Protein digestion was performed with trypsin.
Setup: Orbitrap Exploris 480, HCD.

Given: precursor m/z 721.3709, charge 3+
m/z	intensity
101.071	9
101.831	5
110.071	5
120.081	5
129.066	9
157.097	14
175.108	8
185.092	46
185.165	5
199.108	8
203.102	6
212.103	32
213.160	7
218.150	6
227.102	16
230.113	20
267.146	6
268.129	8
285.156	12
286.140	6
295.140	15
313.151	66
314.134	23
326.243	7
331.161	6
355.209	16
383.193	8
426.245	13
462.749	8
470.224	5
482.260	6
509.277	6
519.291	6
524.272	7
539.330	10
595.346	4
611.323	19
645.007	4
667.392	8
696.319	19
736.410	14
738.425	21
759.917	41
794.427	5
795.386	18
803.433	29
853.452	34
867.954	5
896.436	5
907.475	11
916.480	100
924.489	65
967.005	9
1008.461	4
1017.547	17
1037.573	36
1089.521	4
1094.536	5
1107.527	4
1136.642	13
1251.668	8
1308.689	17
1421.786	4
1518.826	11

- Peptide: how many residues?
  The peptide is 22 residues long.

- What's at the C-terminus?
  Lysine (K).

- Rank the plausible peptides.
  GATTPESPLGDVIADAQLAHAK
P(correct): 0.99

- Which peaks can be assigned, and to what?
  a2 (101.07); imm H (110.07); b2 (129.07); int. SP-CO (157.10); int. TT-CO (175.11); int. SP (185.09); int. VI-CO (185.17); int. TP (199.11); int. TT (203.10); b3-H2O (212.10); int. VI (213.16); y2 (218.15); int. PE (227.10); b3 (230.11); int. LGD (286.14); b4-H2O (313.15); int. PES (314.13); b4 (331.16); y3 (355.21); int. PLGD (383.19); y4 (426.25); y9++ (462.75); int. PLGDV (482.26); y10++ (519.29); int. PESPL (524.27); y5 (539.33); int. PLGDVI (595.35); y19+++ (645.01); y6 (667.39); y7 (738.43); y15++ (759.92); y16-H2O++ (794.43); y16++ (803.43); y8 (853.45); y17++ (867.95); y18++ (916.48); y9 (924.49); y19++ (967.01); b11-H2O (1008.46); y10 (1037.57); b12-H2O (1107.53); y11 (1136.64); y12 (1251.67); y13 (1308.69); y14 (1421.79); y15 (1518.83)